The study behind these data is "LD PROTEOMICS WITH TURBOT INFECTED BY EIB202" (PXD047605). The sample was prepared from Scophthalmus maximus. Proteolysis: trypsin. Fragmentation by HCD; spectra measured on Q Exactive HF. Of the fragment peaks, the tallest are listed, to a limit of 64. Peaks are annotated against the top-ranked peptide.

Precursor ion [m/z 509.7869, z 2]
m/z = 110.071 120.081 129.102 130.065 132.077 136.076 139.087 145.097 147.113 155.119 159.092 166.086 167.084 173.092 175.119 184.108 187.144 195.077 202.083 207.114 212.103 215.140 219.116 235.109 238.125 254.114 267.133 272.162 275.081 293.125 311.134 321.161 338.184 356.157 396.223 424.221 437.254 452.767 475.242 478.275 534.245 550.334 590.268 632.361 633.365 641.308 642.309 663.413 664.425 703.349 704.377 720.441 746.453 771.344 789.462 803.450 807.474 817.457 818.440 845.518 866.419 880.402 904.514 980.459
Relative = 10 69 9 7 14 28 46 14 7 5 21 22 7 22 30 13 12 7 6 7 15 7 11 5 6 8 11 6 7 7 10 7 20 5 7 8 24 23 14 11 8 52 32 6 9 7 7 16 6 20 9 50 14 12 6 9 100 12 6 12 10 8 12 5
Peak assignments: 175.119 [y(1)], 338.184 [y(2)], 437.254 [y(3)], 550.334 [y(4)], 663.413 [y(5)], 720.441 [y(6)], 807.474 [y(7)], 452.767 [y(8)++], 212.103 [b(2)], 356.157 [b(4)], 789.462 [y(7)-H2O], 184.108 [a(2)], 136.076 [immonium Y]
Matches:
1. (cam)-GPSGLLVYR	favoured, 80%
Precursor neutral mass: 1017.559 Da